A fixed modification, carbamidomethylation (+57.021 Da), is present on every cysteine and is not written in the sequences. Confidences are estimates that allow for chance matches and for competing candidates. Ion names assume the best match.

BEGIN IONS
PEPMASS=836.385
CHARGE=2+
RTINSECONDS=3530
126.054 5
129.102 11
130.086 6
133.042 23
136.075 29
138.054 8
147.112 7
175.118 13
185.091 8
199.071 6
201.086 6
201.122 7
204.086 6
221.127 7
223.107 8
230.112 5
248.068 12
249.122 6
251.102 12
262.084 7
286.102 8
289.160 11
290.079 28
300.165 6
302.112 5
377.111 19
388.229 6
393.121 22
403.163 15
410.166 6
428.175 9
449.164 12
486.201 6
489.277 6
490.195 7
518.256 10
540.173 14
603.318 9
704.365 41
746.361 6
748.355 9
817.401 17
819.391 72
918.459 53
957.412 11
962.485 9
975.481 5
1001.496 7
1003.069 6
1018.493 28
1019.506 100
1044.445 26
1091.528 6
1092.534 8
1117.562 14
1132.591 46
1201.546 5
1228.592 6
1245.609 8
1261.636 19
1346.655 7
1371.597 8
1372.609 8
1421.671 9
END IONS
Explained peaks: 175.118 y1 +R | 289.160 y2 +N | 388.229 y3 +V | 489.277 y4 +T | 603.318 y5 +N | 704.365 y6 +T | 819.391 y7 +D | 918.459 y8 +V | 1019.506 y9 +T | 1132.591 y10 +L | 1261.636 y11 +E | 1421.671 y12 +C | 251.102 b2 +YS | 540.173 b4 +CE | 1001.496 y9-H2O | 393.121 b3-H2O | 223.107 a2 | 201.122 TV internal | 248.068 SC internal | 262.084 CE-CO internal | 290.079 CE internal | 377.111 SCE internal | 403.163 CEL internal | 490.195 SCEL internal | 133.042 imm C(cam) | 136.075 imm Y
Best match: YSCELTVDTNTVNR - almost certain, 99%
Molecular formula: C68H110N20O27S | Theoretical neutral mass: 1670.7570 Da | Intensity explained: 64% | Bond coverage: 12 of 13 | Neutral mass: 1670.755 Da | Residues whose order the peaks leave open: Y1-S2

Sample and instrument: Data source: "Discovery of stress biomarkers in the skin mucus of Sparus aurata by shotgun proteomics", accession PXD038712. Species sampled: Sparus aurata. Sample details: material: skin mucus; treatment: hypoxia. Enzymatic digestion was performed using trypsin. What were the spectra measured on? Q Exactive.